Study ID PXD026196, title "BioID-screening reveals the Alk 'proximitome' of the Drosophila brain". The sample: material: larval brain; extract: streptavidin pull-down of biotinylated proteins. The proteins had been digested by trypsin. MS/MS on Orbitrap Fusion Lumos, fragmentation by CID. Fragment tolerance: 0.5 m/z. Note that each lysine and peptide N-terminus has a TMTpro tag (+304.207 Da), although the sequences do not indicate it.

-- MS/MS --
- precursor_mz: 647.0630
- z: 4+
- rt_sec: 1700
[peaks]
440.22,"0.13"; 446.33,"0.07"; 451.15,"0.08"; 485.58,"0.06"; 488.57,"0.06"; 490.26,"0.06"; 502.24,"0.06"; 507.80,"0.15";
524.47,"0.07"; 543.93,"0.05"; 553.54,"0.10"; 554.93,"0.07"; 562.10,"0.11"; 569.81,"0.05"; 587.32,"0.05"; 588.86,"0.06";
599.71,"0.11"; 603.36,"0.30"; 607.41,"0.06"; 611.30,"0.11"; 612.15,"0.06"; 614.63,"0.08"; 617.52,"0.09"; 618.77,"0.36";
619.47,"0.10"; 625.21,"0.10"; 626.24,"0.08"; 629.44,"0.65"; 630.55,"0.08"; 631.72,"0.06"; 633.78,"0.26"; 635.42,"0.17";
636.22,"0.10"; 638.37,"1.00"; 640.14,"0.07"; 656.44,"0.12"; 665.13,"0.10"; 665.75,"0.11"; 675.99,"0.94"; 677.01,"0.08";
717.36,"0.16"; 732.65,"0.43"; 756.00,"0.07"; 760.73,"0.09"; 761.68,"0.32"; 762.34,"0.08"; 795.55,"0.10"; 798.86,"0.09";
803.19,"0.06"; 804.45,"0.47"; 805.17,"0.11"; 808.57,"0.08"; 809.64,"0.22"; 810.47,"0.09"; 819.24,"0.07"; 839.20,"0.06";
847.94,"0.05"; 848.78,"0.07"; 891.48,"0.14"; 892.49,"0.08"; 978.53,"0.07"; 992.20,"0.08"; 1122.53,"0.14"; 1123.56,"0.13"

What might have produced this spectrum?
SDRPSSSSQNIGSSSSNYHQR
Match probability: 0.99
Runners-up: none

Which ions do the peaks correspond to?
y3 440.22
y4 603.36
y5 717.36
y6 804.45
y7 891.48
y7^2+ 446.33
y8 978.53
y10 1122.53
y10^2+ 562.10
b8^2+ 554.93
b10^2+ 675.99
b11^2+ 732.65
b14^2+ 847.94
b17^2+ 992.20
b13-18^2+ 795.55
a3 635.42
y11^2+ or b9^2+ 618.77
y7 13C 892.49

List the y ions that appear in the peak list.
y3, y4, y5, y6, y7, y8 and y10.

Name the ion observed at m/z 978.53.
The peak at m/z 978.53 belongs to y8, i.e. the last 8 residues (SSSNYHQR), charge 1+.

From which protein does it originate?
Ciz1 zinc finger protein, isoform A (Ciz1, Q9VT61), residues 128 to 148.

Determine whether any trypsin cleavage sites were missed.
Count: 0.